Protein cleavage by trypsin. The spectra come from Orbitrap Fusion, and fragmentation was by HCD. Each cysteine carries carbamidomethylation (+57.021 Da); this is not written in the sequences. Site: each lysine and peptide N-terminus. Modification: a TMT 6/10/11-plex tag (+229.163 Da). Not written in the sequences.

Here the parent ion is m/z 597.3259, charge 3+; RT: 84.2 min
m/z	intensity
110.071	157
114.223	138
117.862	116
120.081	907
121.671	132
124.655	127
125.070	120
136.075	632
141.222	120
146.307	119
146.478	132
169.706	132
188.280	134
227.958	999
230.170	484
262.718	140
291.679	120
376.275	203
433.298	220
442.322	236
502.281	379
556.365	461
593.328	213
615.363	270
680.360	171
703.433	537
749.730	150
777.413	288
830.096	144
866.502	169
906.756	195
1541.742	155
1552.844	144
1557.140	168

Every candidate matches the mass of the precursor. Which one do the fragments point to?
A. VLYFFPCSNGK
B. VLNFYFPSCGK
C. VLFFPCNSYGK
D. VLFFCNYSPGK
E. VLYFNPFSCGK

Option B: VLNFYFPSCGK. b and y ions that find a matching peak: 3 for A, 9 for B, 3 for C, 3 for D and 6 for E.

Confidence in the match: confident
Fragment ions:
376.275 y1
433.298 y2
593.328 y3
680.360 y4
777.413 y5
442.322 b2
556.365 b3
703.433 b4
866.502 b5
120.081 immonium F
136.075 immonium Y
230.170 whole tag